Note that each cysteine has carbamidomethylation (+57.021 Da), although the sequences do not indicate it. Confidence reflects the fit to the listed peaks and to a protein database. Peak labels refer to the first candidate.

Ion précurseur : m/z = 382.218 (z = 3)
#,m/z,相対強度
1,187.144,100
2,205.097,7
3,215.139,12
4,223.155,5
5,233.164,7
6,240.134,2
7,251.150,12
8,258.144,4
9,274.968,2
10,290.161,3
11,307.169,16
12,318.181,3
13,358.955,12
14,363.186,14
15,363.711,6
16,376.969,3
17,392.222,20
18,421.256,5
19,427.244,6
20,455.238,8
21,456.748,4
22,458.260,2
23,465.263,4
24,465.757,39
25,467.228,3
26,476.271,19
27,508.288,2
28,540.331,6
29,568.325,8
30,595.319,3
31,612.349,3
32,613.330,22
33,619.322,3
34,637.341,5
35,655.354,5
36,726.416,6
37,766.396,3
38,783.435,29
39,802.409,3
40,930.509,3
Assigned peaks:
363.19  y3+
476.27  y4+
613.33  y5+
307.17  y5++
726.42  y6+
363.71  y6++
783.44  y7+
392.22  y7++
930.51  y8+
465.76  y8++
215.14  b2+
258.14  y2-H2O+
458.26  y4-H2O+
595.32  y5-H2O+
456.75  y8-H2O++
187.14  a2+
205.10  int. FG
223.16  int. LH-CO
251.15  int. LH
318.18  int. LFG
421.26  int. GLHL
455.24  int. FGLH
467.23  int. HLSQ[Deamidated]
Interpretation: TLFGLHLSQ[Deamidated]K
Confidence in the match: 0.99
Also possible: none
PTMs: deamidation on Q9
Monoisotopic mass: 1143.6288 Da
Cleavages seen: 6 of 9
Protein match: Bifunctional purine biosynthesis protein ATIC (ATIC, P31939)
Location: 380-389
Taxon: Homo sapiens
Neutral mass: 1143.632 Da
Stretches of unproven order: T1-L2, S8-K10

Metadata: Biological source: Homo sapiens. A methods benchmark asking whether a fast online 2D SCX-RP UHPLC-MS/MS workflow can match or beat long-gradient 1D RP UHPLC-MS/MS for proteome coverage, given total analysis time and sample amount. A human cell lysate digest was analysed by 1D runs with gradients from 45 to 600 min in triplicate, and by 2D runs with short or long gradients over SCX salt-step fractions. Sample conditions: run type: fraction series; material: cell lysate tryptic digest; method: 2D SCX-RP UHPLC-MS/MS, long gradients; fraction: SCX 100 mM salt step. Digestion was done with trypsin. Fragmentation | HCD.